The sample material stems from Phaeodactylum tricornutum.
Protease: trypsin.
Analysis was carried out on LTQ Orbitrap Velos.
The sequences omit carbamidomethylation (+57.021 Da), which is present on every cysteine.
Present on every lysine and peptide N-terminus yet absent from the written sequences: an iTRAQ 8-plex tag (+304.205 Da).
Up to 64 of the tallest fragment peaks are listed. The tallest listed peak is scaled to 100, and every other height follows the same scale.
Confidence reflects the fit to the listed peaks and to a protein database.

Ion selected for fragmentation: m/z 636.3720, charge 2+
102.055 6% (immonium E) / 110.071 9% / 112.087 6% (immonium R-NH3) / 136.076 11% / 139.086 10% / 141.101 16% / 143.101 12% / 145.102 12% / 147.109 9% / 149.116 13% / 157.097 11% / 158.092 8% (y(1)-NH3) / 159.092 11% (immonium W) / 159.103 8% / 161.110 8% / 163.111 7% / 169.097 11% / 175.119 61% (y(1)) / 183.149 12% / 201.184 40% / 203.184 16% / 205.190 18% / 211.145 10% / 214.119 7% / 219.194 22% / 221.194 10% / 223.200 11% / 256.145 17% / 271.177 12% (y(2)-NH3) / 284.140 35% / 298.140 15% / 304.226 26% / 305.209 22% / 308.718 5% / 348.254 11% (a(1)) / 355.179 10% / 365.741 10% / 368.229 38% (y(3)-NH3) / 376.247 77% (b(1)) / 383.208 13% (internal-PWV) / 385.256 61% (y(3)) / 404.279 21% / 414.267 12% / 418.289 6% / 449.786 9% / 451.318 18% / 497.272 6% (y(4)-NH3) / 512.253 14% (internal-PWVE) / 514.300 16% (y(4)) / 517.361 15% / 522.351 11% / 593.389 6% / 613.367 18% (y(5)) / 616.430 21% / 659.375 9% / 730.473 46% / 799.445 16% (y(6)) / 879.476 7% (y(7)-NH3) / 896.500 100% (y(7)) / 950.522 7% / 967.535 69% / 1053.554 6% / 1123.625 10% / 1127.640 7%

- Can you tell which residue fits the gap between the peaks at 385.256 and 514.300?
  Gap: 129.044 | Match: glutamate (E) | Residue mass: 129.043

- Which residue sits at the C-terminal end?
  Arginine, written R.

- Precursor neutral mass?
  By the relation M = (m/z − 1.00728) × 2, M is 1270.729 Da.

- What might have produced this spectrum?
  APWVEPLR
Estimated probability: 0.99

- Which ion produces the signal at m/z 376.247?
  That's b(1) at m/z 376.247, in other words the first residue (A), charge 1+.